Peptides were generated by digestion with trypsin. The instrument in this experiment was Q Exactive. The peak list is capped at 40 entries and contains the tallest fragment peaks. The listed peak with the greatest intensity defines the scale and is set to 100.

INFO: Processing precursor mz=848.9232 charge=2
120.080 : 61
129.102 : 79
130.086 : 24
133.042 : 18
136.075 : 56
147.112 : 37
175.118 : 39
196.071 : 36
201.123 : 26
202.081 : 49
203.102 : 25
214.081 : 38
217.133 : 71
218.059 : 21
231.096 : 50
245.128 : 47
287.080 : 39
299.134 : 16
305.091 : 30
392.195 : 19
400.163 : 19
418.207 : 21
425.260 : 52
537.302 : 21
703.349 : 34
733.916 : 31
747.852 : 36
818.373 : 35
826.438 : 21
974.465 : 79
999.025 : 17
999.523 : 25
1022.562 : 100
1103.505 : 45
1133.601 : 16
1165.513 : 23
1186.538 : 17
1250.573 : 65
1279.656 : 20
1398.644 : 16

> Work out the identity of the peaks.
y1 +K at 147.112, y4 +NYI at 537.302, y7 +FAA at 826.438, y9 +PV at 1022.562, y11 +EQ at 1279.656, b2 +GC[+57.0215] at 218.059, b3 +S at 305.091, y1-18 at 129.102, y1-17 at 130.086, y10-17 at 1133.601, b3-18 at 287.080, b4-18 at 400.163, Imm-F at 120.080, Imm-C(cam) at 133.042, Imm-Y at 136.075

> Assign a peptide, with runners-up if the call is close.
GC[+57.0215]SIEQPVFAANYIK (0.99)

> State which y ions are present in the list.
y1, y4, y7, y9 and y11.